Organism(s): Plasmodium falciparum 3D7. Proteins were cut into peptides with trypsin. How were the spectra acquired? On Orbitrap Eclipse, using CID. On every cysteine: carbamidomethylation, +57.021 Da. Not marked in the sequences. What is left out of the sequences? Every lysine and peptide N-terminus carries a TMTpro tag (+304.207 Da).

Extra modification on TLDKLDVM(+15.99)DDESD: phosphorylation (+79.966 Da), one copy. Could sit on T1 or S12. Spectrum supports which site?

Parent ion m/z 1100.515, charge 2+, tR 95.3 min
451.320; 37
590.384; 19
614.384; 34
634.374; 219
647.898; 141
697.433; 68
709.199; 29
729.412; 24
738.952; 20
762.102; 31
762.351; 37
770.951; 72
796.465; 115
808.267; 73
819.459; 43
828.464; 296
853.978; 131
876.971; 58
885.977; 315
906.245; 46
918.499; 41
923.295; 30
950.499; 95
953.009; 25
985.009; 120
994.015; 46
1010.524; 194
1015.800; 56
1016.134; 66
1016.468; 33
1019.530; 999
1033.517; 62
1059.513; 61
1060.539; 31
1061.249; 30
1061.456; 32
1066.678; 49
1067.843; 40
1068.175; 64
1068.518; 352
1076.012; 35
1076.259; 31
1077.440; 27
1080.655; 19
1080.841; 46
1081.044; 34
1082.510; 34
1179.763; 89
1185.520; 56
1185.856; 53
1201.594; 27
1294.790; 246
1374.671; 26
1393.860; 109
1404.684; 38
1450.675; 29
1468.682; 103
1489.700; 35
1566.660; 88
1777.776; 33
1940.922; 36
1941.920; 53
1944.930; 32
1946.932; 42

Checked against b9++ at 828.464, b10++ at 885.977 and b6 at 1294.790: S12 fits, no fit for T1. The modification is placed on S12, which gives TLDKLDVM(+15.99)DDES(+79.97)D.

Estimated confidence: almost certain
Interpreted peaks:
906.245: y7
1566.660: y10 +KLD
634.374: b3 +TLD
1066.678: b4 +K
1179.763: b5 +L
1294.790: b6 +D
647.898: b6++
1393.860: b7 +V
697.433: b7++
770.951: b8++ +M(+15.99)
828.464: b9++ +D
885.977: b10++ +D
950.499: b11++ +E
709.199: y6-H3PO4
808.267: y7-H3PO4
923.295: y8-H3PO4
1468.682: y10-H3PO4
819.459: b9-H2O++
876.971: b10-H2O++
985.009: b12-H3PO4++
1068.518: parent-CH4SO++